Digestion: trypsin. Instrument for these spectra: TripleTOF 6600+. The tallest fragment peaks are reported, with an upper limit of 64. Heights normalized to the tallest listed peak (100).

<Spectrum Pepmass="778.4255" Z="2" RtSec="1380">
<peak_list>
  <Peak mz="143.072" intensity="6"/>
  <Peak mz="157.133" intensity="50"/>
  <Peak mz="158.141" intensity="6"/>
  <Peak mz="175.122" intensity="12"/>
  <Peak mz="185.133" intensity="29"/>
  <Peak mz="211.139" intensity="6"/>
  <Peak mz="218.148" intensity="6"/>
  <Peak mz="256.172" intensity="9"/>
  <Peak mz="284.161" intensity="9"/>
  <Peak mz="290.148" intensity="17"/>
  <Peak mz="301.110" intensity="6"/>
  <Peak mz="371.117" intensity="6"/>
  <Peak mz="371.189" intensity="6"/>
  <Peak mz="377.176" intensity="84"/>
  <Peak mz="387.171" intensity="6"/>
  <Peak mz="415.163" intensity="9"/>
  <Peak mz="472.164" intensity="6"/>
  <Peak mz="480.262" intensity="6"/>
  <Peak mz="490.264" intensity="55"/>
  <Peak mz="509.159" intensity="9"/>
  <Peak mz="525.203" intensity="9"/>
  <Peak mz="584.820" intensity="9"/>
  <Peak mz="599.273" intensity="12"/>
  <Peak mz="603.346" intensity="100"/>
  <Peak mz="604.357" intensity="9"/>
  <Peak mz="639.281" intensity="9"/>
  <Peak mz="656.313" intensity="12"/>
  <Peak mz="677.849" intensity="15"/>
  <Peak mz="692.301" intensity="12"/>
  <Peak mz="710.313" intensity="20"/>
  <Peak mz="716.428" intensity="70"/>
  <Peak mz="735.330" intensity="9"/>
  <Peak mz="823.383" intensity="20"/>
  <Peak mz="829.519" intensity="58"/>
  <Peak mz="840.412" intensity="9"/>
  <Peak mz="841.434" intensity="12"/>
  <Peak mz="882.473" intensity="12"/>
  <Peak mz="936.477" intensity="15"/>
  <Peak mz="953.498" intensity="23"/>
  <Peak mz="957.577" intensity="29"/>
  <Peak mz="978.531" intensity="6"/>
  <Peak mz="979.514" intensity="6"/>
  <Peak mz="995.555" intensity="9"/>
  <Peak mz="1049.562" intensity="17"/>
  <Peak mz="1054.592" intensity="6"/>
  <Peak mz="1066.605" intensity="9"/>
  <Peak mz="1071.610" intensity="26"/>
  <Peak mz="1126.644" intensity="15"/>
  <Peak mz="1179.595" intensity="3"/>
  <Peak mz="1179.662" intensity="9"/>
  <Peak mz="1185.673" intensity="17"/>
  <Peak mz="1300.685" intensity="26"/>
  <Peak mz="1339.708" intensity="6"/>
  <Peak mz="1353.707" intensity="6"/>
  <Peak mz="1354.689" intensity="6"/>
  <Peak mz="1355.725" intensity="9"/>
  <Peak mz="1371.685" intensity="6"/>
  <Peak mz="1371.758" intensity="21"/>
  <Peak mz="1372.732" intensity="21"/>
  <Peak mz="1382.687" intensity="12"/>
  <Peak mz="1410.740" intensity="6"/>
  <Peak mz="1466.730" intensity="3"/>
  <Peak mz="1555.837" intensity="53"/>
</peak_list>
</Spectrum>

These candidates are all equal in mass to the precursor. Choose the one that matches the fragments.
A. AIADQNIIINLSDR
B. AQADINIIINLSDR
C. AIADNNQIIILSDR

C

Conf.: secure, 99%
Matched peaks: y(5) 603.346 | y(3) 377.176 | y(6) 716.428 | y(7) 829.519 | y(4) 490.264 | precursor 1555.837 | a(2) 157.133 | y(8) 957.577 | y(9) 1071.610 | y(11) 1300.685 | b(9) 953.498 | b(7)-NH3 710.313 | b(8)-NH3 823.383 | y(2) 290.148 | b(10)-NH3 1049.562 | y(10) 1185.673 | b(9)-NH3 936.477 | y(12)-NH3²⁺ 677.849 | y(1) 175.122 | b(6) 599.273 | b(8) 840.412 | y(10)-NH3²⁺ 584.820 | b(10) 1066.605 | b(11) 1179.662 | b(4) 371.189 | y(9)-NH3 1054.592 | y(12)-H2O 1353.707 | y(12)-NH3 1354.689